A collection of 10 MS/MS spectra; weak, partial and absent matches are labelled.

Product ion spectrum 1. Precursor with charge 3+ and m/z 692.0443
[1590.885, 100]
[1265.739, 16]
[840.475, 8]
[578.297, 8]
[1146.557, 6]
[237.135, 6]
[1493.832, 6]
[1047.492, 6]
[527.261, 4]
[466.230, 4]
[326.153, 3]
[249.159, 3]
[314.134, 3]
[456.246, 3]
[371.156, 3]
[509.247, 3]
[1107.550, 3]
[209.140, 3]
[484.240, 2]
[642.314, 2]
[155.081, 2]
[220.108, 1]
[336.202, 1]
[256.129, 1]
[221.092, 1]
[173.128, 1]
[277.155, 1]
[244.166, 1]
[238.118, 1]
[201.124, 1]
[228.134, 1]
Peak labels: 155.08 = b2+; 173.13 = int VT-CO; 201.12 = int VT; 228.13 = a3+; 238.12 = b3-H2O+; 256.13 = b3+; 314.13 = int PTD; 326.15 = int PPM; 371.16 = b4+; 456.25 = a5+; 466.23 = b5-H2O+; 484.24 = b5+; 840.48 = y7+; 1265.74 = y11+; 1493.83 = y13+; 1590.89 = y14+
Interpretation: GPTDLPPMPVTKPIQMVPR 90%
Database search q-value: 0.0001; Protein match: Roquin-1 (Rc3h1, Q4VGL6)

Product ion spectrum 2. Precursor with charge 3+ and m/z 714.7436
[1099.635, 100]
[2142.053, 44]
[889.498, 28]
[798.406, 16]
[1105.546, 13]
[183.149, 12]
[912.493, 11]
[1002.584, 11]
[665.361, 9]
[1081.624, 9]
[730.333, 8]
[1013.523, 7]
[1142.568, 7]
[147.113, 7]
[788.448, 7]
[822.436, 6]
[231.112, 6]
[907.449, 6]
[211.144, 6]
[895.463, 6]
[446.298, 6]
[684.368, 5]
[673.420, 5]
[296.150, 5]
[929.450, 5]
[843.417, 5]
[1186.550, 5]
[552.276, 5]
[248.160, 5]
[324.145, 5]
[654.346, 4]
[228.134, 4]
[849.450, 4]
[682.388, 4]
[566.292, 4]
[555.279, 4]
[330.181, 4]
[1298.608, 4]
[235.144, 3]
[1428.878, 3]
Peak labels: 147.11 = y1+; 183.15 = int LP-CO; 211.14 = int LP; 228.13 = b2+; 446.30 = y4+; 555.28 = int PLTDQ; 566.29 = b6-NH3+; 654.35 = int PLTDQV; 665.36 = b7-NH3+; 673.42 = y6+; 682.39 = b7+; 788.45 = y7+; 889.50 = y8+; 912.49 = b9-H2O+; 1002.58 = y9+; 1081.62 = y10-H2O+; 1099.64 = y10+
Interpretation: LNGQGLVFTLPLTDQVSVIK 90%
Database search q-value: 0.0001; Protein match: Splicing factor 3A subunit 1 (Sf3a1, Q8K4Z5)

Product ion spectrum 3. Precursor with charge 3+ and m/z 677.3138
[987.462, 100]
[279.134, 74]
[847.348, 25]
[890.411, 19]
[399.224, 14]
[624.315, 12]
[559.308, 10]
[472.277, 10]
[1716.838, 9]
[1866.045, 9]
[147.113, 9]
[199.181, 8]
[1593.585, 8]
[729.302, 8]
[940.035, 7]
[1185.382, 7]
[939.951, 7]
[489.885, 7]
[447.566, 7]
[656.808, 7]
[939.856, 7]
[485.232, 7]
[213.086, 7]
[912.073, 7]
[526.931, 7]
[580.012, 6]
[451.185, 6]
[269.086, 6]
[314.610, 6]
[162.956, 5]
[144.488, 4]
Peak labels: 147.11 = y1+; 213.09 = int PD; 472.28 = y4+; 485.23 = y9-H2O++; 559.31 = y5+; 656.81 = y12++; 847.35 = b8+; 890.41 = y8+; 987.46 = y9+
Interpretation: ASLSPM(+15.99)DEPVPDSESPVEK 90%
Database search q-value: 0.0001; Protein match: Microtubule-associated protein 1B (Map1b, P14873)

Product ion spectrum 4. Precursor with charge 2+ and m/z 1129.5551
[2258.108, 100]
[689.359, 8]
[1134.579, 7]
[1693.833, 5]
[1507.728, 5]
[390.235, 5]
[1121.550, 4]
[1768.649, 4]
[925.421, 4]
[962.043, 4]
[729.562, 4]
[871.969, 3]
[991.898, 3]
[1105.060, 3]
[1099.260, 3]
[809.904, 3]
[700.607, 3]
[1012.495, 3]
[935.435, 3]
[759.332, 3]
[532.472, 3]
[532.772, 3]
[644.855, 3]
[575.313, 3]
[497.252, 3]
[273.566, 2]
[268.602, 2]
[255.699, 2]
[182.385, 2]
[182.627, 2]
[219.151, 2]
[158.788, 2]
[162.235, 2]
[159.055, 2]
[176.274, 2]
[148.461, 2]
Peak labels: 390.24 = y4+; 575.31 = y6+; 689.36 = y7+; 1134.58 = y12+; 2258.11 = p+
Interpretation: APSGPGVWGDSISSTAVNNAAATK 60%

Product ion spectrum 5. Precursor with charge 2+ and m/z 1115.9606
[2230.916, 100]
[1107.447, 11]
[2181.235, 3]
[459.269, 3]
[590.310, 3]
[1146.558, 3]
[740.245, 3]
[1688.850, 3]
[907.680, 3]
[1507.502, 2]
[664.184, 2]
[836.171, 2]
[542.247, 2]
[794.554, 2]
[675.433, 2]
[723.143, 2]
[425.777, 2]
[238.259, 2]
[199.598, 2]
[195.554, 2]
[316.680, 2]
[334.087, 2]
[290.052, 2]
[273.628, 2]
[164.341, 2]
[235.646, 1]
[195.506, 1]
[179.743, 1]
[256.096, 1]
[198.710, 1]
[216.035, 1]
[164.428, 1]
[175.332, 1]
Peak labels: 459.27 = y4+; 590.31 = y5+; 740.25 = b6+; 1107.45 = p-NH3++; 1146.56 = y10+; 2230.92 = p+
Interpretation: DDENHEESEALQEDMLGNR 60%

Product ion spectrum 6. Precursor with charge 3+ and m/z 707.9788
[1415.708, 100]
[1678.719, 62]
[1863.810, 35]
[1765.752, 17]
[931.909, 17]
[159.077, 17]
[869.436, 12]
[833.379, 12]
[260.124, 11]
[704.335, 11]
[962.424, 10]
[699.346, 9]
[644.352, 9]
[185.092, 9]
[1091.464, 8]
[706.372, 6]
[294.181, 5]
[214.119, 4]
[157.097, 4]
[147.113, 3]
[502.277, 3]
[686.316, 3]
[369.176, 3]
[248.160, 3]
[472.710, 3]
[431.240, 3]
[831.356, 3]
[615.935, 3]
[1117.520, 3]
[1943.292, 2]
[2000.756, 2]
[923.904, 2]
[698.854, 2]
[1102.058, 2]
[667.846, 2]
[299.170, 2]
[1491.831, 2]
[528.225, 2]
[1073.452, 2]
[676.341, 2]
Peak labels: 147.11 = y1+; 157.10 = int PS-CO; 159.08 = b2+; 185.09 = int PS; 260.12 = b3+; 294.18 = y2+; 369.18 = int PSPS; 431.24 = y3+; 472.71 = y8-H2O++; 502.28 = y4+; 704.34 = y6+; 831.36 = y15-NH3++; 833.38 = y7+; 931.91 = y17++; 962.42 = y8+; 1073.45 = y9-H2O+; 1091.46 = y9+; 1678.72 = y15+; 1765.75 = y16+
Interpretation: SATPSPSSSTQEEESDAHFK 99%
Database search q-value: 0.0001; Protein match: TOX high mobility group box family member 2 (Tox2, A2A472)

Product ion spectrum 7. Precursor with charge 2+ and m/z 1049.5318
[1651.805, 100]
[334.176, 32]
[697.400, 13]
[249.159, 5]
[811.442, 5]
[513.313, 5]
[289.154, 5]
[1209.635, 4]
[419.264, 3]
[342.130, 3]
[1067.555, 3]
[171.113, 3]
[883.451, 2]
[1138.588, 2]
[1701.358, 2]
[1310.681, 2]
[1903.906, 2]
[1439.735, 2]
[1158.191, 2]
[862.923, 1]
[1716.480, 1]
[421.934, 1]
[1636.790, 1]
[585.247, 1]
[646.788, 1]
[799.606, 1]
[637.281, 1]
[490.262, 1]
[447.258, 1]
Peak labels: 171.11 = b2+; 334.18 = b3+; 342.13 = int PDE; 419.26 = a4+; 447.26 = b4+; 513.31 = y4+; 697.40 = y6+; 811.44 = y7+; 1067.56 = y9+; 1138.59 = y10+; 1209.64 = y11+; 1310.68 = y12+; 1439.74 = y13+; 1651.81 = y15+
Interpretation: VAYIPDETAAQQNPSPQLR 99%
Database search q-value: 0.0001; Protein match: Insulin-like growth factor 2 mRNA-binding protein 3 (Igf2bp3, Q9CPN8)

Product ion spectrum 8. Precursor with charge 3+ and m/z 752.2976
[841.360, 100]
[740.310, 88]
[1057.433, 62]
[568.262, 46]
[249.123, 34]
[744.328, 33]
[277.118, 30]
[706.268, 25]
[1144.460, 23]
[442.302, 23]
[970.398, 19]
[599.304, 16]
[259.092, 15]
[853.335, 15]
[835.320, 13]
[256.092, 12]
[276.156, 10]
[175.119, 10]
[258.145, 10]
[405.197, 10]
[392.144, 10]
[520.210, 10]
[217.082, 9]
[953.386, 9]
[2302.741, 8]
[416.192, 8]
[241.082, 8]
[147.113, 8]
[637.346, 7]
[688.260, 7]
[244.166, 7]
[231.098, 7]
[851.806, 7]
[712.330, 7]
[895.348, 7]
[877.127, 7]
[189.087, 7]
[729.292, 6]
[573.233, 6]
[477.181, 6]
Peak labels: 147.11 = y1+; 189.09 = int ES-CO; 217.08 = int ES; 231.10 = int ET; 241.08 = int EE-H2O; 249.12 = a2+; 258.15 = y2-H2O+; 259.09 = int EE; 276.16 = y2+; 277.12 = b2+; 392.14 = b3+; 405.20 = y3+; 520.21 = y9-H2O++; 568.26 = y4+; 688.26 = b7-H2O+; 706.27 = b7+; 740.31 = y6+; 835.32 = b8-H2O+; 841.36 = y7+; 853.34 = b8+; 970.40 = y8+; 1057.43 = y9+; 1144.46 = y10+
Interpretation: FEDEGAGFEESSETGDYEEK 99%
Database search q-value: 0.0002; Protein match: Microtubule-associated protein 1B (Map1b, P14873)

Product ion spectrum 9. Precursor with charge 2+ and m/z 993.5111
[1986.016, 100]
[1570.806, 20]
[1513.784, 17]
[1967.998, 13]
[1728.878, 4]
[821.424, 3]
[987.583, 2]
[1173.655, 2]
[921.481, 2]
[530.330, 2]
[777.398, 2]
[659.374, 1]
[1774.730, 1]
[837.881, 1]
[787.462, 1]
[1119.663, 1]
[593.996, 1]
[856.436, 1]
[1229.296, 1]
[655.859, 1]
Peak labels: 530.33 = y4+; 659.37 = y5+; 777.40 = y14-NH3++; 787.46 = y6+; 821.42 = y15++; 856.44 = y16-NH3++; 921.48 = y17++; 987.58 = y8+; 1173.66 = y10+; 1513.78 = y13+; 1570.81 = y14+; 1728.88 = y16+; 1986.02 = p+
Interpretation: SGLSAGPENGELSKEELIR 99%
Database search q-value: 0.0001; Protein match: Signal recognition particle receptor subunit alpha (Srpra, Q9DBG7)

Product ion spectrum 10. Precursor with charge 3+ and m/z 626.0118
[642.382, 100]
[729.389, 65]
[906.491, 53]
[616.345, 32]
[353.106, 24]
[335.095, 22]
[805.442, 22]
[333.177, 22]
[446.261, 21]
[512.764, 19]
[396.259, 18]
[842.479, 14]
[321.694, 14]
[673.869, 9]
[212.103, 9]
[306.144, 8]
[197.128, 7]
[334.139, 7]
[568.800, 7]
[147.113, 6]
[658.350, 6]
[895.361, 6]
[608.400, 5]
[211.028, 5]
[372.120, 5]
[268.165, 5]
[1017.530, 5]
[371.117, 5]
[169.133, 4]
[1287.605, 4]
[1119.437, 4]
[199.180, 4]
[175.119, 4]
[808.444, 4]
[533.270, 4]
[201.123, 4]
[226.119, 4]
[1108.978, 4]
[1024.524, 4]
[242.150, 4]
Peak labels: 147.11 = y1+; 169.13 = int PV-CO; 197.13 = int PV; 242.15 = int IQ; 268.17 = int PVA; 306.14 = a3+; 321.69 = y6++; 333.18 = y3+; 334.14 = b3+; 396.26 = int KPVA; 446.26 = y4+; 642.38 = y6+; 658.35 = b6+; 729.39 = b7+; 805.44 = y7+; 842.48 = b8+; 906.49 = y8+; 1017.53 = y9-NH3+
Interpretation: (+42.01)-AGYKPVAIQTYPVLGEK 99%
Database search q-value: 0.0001; Protein match: U3 small nucleolar RNA-associated protein 15 homolog (Utp15, Q8C7V3)

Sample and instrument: Species of origin: Mus musculus. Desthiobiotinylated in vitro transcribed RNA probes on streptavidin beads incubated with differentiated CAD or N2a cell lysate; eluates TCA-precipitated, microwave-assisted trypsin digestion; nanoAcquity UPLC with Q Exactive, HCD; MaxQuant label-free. Cleaved with trypsin. Instrument of acquisition: Q Exactive HF. The peak lists were processed by MaxQuant, which moves fragments of known charge to their 1+ m/z.